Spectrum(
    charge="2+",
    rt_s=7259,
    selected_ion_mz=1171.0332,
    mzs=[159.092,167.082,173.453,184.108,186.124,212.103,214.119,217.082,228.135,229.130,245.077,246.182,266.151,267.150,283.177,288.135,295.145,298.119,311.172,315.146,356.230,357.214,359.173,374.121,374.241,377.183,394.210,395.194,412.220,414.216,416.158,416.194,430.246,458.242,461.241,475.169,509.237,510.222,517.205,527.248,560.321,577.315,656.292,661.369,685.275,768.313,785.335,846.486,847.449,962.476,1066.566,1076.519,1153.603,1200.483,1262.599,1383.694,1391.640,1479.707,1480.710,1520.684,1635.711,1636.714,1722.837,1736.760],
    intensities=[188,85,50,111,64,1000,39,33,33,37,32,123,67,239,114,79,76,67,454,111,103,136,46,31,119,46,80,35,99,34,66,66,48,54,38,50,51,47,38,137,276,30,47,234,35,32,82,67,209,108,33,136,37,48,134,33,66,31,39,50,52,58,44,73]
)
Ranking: {"FFPNVTDEEWNDWTWQVK": 0.99}
Molecular formula: C111H145N25O32; Mass error: +1.3 ppm; Cleavages seen: 13 of 17; Species: Fusobacterium nucleatum; Measured neutral mass: 2340.052 Da; Order not fixed by the main ion series: P3-V5, V17-K18
Fragment matches: 246.182 y2 | 374.241 y3 | 560.321 y4 | 661.369 y5 | 847.449 y6 | 962.476 y7 | 1076.519 y8 | 1262.599 y9 | 1391.640 y10 | 1520.684 y11 | 1635.711 y12 | 1736.760 y13 | 295.145 b2 | 356.230 y3-H2O | 357.214 y3-NH3 | 267.150 a2 | 311.172 int. PNV | 359.173 int. FPN | 374.121 int. DEE | 412.220 int. PNVT | 414.216 int. WQV | 416.158 int. WND | 416.194 int. TWQ | 458.242 int. FPNV | 475.169 int. TDEE | 517.205 int. NDWT | 527.248 int. PNVTD | 656.292 int. PNVTDE | 159.092 imm W | 1636.714 y12 13C

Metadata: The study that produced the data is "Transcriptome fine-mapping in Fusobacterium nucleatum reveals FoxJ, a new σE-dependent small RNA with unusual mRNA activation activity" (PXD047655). Sample from Fusobacterium nucleatum subsp. nucleatum ATCC 23726. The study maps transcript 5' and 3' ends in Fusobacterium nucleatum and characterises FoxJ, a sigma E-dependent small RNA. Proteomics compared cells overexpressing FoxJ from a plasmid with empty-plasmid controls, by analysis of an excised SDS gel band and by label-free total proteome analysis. Sample details: strain: ATCC 23726; material: cells; genome: NZ_CP028109.1. Proteolysis was carried out with trypsin. These are HCD spectra acquired on Orbitrap Fusion.